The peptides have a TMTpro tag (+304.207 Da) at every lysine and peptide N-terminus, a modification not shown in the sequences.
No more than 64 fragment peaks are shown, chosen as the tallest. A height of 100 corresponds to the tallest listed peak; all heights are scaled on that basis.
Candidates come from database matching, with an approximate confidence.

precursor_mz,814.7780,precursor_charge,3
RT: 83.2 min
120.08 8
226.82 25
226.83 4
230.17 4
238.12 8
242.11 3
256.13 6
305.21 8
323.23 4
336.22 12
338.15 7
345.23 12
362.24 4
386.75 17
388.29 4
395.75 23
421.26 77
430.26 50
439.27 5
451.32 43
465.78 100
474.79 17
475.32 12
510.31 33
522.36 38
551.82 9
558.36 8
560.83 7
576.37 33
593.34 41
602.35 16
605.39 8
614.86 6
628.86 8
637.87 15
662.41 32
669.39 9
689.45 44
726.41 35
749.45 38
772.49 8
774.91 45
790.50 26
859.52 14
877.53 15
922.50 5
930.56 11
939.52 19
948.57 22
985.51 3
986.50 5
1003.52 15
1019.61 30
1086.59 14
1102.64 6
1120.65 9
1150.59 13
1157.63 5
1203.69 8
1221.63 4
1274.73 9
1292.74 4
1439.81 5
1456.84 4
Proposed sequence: GITITSAATTAFW(kyn)SGM(ox)AK
Est. probability: 0.90
PTMs: oxidation to kynurenine on W13 and oxidation on M16
Mass error: +0.0 ppm
Explained intensity: 50%
Bond coverage: 16 of 17
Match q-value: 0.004
Observed mass: 2441.312 Da
Order not shown by the fragments: W13-S14
Interpreted peaks:
120.08 8 F immonium
226.82 25 ?
226.83 4 ?
230.17 4 ?
238.12 8 ?
242.11 3 ?
256.13 6 ?
305.21 8 intact tag
323.23 4 ?
336.22 12 ?
338.15 7 ?
345.23 12 ?
362.24 4 b(1)
386.75 17 ?
388.29 4 ?
395.75 23 ?
421.26 77 ?
430.26 50 ?
439.27 5 ?
451.32 43 y(1)
465.78 100 ?
474.79 17 ?
475.32 12 b(2)
510.31 33 ?
522.36 38 y(2)
551.82 9 ?
558.36 8 b(3)-18
560.83 7 ?
576.37 33 b(3)
593.34 41 ?
602.35 16 ?
605.39 8 y(3)-64
614.86 6 ?
628.86 8 ?
637.87 15 ?
662.41 32 y(4)-64
669.39 9 y(3)
689.45 44 b(4)
726.41 35 y(4)
749.45 38 y(5)-64
772.49 8 b(5)-18
774.91 45 ?
790.50 26 b(5)
859.52 14 b(6)-18
877.53 15 b(6)
922.50 5 ?
930.56 11 b(7)-18
939.52 19 y(6)-64
948.57 22 b(7)
985.51 3 y(6)-18
986.50 5 y(6)-17
1003.52 15 y(6)
1019.61 30 b(8)
1086.59 14 y(7)-64
1102.64 6 b(9)-18
1120.65 9 b(9)
1150.59 13 y(7)
1157.63 5 y(8)-64
1203.69 8 b(10)-18
1221.63 4 y(8)
1274.73 9 b(11)-18
1292.74 4 b(11)
1439.81 5 b(12)
1456.84 4 ?

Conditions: Proteolytic enzyme: trypsin. Instrument | Orbitrap Fusion Lumos.